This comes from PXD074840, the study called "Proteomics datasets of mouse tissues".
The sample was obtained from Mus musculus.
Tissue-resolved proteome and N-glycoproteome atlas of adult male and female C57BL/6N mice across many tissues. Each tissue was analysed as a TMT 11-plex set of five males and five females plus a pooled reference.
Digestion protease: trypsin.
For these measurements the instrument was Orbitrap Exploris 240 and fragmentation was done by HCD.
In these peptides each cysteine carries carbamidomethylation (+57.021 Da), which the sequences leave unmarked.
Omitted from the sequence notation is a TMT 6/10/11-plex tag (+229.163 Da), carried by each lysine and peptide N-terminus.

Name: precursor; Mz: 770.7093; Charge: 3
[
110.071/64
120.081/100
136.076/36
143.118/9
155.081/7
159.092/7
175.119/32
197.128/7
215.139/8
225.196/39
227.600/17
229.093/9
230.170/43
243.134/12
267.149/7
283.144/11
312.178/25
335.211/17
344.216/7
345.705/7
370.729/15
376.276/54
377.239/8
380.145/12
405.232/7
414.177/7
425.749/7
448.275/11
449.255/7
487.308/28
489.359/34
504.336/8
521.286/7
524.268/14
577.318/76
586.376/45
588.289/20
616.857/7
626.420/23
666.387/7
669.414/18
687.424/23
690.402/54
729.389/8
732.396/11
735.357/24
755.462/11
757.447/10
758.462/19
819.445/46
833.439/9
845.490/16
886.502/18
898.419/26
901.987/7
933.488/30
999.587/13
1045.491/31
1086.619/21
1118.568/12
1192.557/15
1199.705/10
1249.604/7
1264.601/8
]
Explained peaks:
y1 +R: 175.119
y2 +H: 312.178
y4 +FE: 588.289
y5 +F: 735.357
y6 +Y: 898.419
y7 +F: 1045.491
y8 +F: 1192.557
b1 +F: 377.239
b2 +A: 448.275
b3 +E: 577.318
b4 +L: 690.402
b5 +E: 819.445
b6 +N: 933.488
b8 +NA: 1118.568
internal EL-CO: 215.139
internal NN: 229.093
internal EL: 243.134
internal FEH: 414.177
H immonium: 110.071
F immonium: 120.081
Y immonium: 136.076
cleaved tag: 230.170
Best hit: FAELENNAFFYFFEHR
Estimated confidence: 99%
PTMs: only the fixed ones; Elemental formula: C109[13C]4H149N24[15N]O28; Protein's organism: Mus musculus; Measured neutral mass: 2309.106 Da; Order taken from the database: N7-A8, F13-E14